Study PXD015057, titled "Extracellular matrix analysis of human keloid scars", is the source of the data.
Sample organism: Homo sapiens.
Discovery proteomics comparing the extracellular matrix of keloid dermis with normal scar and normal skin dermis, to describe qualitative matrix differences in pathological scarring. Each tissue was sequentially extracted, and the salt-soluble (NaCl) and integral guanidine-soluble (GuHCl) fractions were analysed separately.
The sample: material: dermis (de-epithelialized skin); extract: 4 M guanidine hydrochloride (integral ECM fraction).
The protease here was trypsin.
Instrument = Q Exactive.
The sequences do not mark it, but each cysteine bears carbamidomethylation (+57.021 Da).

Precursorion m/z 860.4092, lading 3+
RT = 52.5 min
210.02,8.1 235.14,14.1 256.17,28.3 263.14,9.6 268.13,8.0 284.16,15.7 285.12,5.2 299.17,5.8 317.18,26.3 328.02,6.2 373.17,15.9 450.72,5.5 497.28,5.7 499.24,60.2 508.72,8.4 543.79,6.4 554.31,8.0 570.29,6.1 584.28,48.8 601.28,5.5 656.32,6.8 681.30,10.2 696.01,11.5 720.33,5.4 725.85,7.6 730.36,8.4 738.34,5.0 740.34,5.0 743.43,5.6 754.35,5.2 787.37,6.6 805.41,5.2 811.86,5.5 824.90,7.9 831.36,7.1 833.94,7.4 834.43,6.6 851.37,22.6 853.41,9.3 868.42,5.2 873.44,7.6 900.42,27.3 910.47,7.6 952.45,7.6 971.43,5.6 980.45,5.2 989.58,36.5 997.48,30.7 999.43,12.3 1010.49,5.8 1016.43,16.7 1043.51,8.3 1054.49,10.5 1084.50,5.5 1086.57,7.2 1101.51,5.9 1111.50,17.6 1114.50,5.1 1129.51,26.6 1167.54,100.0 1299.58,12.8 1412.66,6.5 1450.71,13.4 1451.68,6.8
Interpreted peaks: {"y3 +P(ox)GK": 317.18, "y7": 730.36, "y8 +G": 787.37, "y9 +P(ox)": 900.42, "y9++": 450.72, "y10 +P": 997.48, "y10++": 499.24, "y11 +G": 1054.49, "y12 +P(ox)": 1167.54, "y12++": 584.28, "y15 +P(ox)GI": 1450.71, "y15++": 725.85, "b9": 831.36, "b11 +QG": 1016.43, "b12 +I": 1129.51, "b14 +P(ox)G": 1299.58, "b15 +I": 1412.66, "y3-H2O": 299.17, "y10-NH3": 980.45, "y23-NH3++": 1101.51, "b12-H2O": 1111.50, "internal-P(ox)GP": 268.13, "internal-GIP(ox)": 284.16}
Proposed peptide: MGATGPMGQQGIP(ox)GIP(ox)GPP(ox)GPMGQP(ox)GK
Probability correct: 40%
Other candidates: anything else 60%
Measured neutral mass: 2578.206 Da